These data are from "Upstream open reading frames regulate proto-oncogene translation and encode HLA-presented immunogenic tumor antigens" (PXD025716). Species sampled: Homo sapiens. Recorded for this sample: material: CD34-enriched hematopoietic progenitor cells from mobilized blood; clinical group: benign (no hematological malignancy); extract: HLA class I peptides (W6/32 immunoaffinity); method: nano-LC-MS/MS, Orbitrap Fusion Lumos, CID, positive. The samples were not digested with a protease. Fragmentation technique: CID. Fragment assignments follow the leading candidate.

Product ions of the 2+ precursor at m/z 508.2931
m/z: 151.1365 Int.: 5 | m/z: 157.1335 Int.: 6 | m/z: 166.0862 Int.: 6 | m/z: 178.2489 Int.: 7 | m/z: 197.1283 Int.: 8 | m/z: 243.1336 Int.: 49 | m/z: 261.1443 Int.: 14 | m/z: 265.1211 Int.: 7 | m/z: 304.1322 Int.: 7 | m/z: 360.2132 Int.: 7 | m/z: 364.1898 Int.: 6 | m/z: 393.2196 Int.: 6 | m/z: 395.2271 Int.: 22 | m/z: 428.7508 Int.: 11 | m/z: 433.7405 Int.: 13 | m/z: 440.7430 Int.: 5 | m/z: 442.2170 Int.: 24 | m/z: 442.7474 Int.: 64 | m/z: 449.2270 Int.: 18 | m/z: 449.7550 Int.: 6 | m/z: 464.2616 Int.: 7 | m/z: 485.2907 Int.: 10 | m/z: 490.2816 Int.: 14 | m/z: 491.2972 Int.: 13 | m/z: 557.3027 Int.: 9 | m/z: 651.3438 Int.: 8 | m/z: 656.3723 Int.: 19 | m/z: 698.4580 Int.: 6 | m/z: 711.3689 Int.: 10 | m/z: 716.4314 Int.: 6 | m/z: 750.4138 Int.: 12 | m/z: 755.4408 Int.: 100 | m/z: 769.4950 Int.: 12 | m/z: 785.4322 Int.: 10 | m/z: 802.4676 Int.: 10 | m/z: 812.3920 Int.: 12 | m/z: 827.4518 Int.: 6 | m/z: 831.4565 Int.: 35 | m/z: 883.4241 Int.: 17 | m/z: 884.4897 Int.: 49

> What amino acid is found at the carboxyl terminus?
Residue: leucine or isoleucine (L/I).

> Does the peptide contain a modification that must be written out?
Negative.

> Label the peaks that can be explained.
a2+ (157.1335); y2-H2O+ (243.1336); y2+ (261.1443); y3+ (360.2132); b8-H2O++ (433.7405); b8++ (442.7474); y8-NH3++ (464.2616); b5+ (557.3027); b6+ (656.3723); y6+ (716.4314); b7+ (755.4408); y7+ (831.4565); b8+ (884.4897)

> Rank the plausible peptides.
ALDTRVVEL [high, 98%]

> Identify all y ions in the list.
y2, y3, y6 and y7.

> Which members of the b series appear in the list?
b5, b6, b7 and b8.

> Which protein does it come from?
C-type lectin domain family 11 member A (CLEC11A, Q9Y240), residues 131 to 139.

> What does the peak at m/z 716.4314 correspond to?
m/z 716.4314: y6+, the last 6 residues (TRVVEL), charge 1+.